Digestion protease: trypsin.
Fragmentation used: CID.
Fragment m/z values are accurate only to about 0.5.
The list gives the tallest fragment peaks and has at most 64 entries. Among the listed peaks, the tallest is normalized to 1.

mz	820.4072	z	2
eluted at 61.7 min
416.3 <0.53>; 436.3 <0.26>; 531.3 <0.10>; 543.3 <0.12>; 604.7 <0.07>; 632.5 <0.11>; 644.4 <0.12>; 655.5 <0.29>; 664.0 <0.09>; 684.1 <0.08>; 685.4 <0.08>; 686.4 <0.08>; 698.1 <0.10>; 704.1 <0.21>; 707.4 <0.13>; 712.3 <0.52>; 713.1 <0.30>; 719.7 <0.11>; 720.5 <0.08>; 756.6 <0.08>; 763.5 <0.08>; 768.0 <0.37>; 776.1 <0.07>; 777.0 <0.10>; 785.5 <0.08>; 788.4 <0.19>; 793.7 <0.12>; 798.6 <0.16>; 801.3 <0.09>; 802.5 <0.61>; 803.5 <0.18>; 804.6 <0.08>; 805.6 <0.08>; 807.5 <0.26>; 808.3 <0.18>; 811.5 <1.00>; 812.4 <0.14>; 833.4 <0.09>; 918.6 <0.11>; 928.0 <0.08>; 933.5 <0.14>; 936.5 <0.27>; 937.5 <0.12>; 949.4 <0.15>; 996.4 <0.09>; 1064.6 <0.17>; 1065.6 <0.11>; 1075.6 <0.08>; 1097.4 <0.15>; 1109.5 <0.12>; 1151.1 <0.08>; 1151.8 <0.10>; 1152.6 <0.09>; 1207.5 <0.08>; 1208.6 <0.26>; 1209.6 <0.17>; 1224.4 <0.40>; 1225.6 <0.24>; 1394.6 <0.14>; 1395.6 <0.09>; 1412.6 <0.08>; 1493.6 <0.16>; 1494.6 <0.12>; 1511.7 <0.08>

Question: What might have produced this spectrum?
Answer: SENTGSKEYIDGLVK (confidence 0.90)

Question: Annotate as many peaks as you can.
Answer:
y4: 416.3
y5: 531.3
y11++: 604.7
y6: 644.4
y12++: 655.5
y13++: 712.3
y14-H2O++: 768.0
y14++: 777.0
y7: 807.5
y7 13C: 808.3
p-H2O++: 811.5
b8: 833.4
y8: 936.5
y8 13C: 937.5
b9: 996.4
y9: 1064.6
y9 13C: 1065.6
b10: 1109.5
b11-NH3: 1207.5
y11: 1208.6
y11 13C: 1209.6
b11: 1224.4
b11 13C: 1225.6
b13: 1394.6
b13 13C: 1395.6
b14: 1493.6
b14 13C: 1494.6

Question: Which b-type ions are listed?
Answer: b8, b9, b10, b11, b13 and b14.

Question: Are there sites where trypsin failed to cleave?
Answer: Missed sites: 1, after K7.

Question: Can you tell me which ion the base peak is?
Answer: For m/z 811.5, the assignment is p-H2O++: the whole peptide after loss of water.

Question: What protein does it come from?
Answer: Glutaredoxin-related protein 5, mitochondrial (A0A8W8HXS3), residues 27 to 41 (shared; other genes: 1).